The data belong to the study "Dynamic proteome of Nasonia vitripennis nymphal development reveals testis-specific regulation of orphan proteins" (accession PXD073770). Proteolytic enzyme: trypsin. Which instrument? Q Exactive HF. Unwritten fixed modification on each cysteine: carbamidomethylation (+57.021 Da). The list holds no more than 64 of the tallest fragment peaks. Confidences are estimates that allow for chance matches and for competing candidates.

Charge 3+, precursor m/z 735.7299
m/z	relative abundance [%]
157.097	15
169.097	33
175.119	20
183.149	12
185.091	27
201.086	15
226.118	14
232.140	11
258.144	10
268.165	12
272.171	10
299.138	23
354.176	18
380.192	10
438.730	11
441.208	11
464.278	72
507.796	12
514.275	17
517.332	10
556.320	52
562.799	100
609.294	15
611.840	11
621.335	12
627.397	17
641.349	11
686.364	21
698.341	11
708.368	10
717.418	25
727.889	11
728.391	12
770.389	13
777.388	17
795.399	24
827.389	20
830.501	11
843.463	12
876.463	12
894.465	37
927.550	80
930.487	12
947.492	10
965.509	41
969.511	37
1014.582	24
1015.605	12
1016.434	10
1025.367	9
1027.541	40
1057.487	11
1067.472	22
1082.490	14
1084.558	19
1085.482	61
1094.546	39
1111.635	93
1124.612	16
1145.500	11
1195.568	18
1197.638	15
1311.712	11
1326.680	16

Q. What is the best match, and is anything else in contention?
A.
1. APVPQQSSVAEPSPLAEKLEK (prob. 0.95)

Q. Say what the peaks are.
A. internal PS-CO 157.097; b2 169.097; internal PS 185.091; internal AE 201.086; internal PQ 226.118; y2-H2O 258.144; b3 268.165; internal PQQ 354.176; internal PQQS 441.208; y8++ 464.278; y9++ 507.796; y4 517.332; y10++ 556.320; y11-H2O++ 611.840; b6 621.335; b7 708.368; y6 717.418; b8-H2O 777.388; b8 795.399; y7 830.501; b9-H2O 876.463; b9 894.465; y8 927.550; b10-H2O 947.492; b10 965.509; y18++ 969.511; y9 1014.582; b11 1094.546; y10 1111.635; y12 1311.712

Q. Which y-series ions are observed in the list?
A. y4, y6, y7, y8, y9, y10, y12 and y18.